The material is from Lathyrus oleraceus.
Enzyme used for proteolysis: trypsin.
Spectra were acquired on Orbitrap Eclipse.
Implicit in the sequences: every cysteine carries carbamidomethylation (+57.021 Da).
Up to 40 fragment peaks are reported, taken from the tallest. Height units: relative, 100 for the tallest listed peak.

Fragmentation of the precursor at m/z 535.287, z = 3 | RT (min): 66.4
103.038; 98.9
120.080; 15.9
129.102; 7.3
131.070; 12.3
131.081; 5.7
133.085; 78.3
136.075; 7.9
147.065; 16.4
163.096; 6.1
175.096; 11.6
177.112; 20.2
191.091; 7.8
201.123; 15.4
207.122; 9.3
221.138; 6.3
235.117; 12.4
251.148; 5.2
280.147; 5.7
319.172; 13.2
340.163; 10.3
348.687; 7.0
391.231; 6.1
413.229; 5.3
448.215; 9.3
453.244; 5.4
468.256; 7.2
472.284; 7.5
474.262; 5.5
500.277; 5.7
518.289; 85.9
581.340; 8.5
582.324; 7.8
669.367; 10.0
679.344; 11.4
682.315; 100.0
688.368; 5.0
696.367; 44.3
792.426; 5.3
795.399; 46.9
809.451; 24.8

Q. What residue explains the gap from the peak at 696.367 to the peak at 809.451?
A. The distance between the peaks is 113.084, which fits the residue mass of leucine or isoleucine (L/I), 113.084.

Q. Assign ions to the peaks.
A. {"319.172": "y3", "448.215": "y4", "682.315": "y6", "795.399": "y7", "688.368": "y12++", "582.324": "b5", "696.367": "b6", "348.687": "b6++", "809.451": "b7", "679.344": "b6-NH3", "792.426": "b7-NH3", "201.123": "a2", "340.163": "internal PQN", "453.244": "internal PQNI", "468.256": "internal KPQN", "120.080": "Imm-F"}

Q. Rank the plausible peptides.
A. DIKPQNIIFSEGSR (0.99)